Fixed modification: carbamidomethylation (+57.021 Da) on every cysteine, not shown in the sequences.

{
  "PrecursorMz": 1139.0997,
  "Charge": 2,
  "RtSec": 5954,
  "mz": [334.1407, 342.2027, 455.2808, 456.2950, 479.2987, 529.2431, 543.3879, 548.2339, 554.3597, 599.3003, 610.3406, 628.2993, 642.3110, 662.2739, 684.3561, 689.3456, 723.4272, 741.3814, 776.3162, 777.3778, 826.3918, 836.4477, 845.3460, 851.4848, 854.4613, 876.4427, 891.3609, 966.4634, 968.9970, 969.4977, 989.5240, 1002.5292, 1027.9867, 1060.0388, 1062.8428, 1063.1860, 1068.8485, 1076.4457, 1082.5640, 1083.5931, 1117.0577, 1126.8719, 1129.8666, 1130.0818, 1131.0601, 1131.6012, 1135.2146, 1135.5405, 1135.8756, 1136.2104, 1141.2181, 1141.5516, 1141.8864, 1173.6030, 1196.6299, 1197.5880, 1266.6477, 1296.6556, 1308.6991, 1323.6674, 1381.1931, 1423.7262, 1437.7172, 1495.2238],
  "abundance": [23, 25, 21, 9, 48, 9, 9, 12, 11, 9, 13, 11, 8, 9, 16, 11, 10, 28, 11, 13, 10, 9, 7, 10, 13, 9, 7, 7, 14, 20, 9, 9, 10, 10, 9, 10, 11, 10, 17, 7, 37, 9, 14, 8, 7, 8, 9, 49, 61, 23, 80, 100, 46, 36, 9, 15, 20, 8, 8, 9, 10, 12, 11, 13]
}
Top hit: GVDLDQLLDLNTEQLMPLLH (0.85); or GVDLDQLLDLNTEQLMPLIH (0.15)
I/L variants: identical fragment masses.
Modifications: none
Bonds covered: 10 of 19
Ion assignments (best match):
mz,ion
479.2987,y4
610.3406,y5
723.4272,y6
851.4848,y7
1308.6991,y11
1423.7262,y12
628.2993,b6
741.3814,b7
854.4613,b8
969.4977,b9
1082.5640,b10
1196.6299,b11
836.4477,b8-H2O
1130.0818,precursor-H2O++

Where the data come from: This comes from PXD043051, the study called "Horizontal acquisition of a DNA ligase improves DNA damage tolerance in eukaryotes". The sample was prepared from Adineta vaga. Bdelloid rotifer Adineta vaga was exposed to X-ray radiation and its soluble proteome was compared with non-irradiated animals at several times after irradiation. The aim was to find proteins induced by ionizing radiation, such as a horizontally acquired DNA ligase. Experimental condition: material: whole animal soluble protein extract. Protein cleavage by trypsin. The instrument was timsTOF Pro.